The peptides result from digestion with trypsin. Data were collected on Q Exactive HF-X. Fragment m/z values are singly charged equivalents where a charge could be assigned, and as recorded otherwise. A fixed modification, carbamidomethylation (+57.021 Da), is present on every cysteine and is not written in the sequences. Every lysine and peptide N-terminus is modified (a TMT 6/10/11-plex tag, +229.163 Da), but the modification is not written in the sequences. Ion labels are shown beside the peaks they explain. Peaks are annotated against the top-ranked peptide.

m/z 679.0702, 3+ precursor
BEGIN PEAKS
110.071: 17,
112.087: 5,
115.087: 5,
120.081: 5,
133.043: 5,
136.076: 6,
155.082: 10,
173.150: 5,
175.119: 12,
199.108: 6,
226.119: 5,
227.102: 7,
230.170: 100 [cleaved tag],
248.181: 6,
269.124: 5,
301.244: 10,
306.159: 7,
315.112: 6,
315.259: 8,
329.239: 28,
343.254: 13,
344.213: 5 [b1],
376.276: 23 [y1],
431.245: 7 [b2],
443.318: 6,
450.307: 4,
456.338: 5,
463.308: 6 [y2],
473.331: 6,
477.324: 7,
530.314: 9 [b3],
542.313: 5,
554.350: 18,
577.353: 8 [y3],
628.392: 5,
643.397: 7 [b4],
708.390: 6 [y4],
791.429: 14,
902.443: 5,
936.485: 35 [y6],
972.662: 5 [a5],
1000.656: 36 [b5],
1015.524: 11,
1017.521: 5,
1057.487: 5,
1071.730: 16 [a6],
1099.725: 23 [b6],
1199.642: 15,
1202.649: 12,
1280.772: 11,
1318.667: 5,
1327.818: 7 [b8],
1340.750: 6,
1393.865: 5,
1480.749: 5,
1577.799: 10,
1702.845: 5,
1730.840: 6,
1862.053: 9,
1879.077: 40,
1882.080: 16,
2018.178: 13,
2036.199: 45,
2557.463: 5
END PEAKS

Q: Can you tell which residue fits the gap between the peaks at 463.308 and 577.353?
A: A difference of 114.045 is observed; it matches asparagine (N), residue mass 114.043.

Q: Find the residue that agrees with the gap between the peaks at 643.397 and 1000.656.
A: A difference of 357.259 is observed; it matches lysine (K) with a TMT 6/10/11-plex tag, residue mass 357.258.

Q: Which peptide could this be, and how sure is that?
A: {"NSVIKVPMMNSK": "99%"}

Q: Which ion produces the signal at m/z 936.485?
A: m/z 936.485 is y6: the last 6 residues (PMMNSK), charge 1+.

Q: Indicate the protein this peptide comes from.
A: Plasma protease C1 inhibitor (SERPING1, P05155), residues 317 to 328.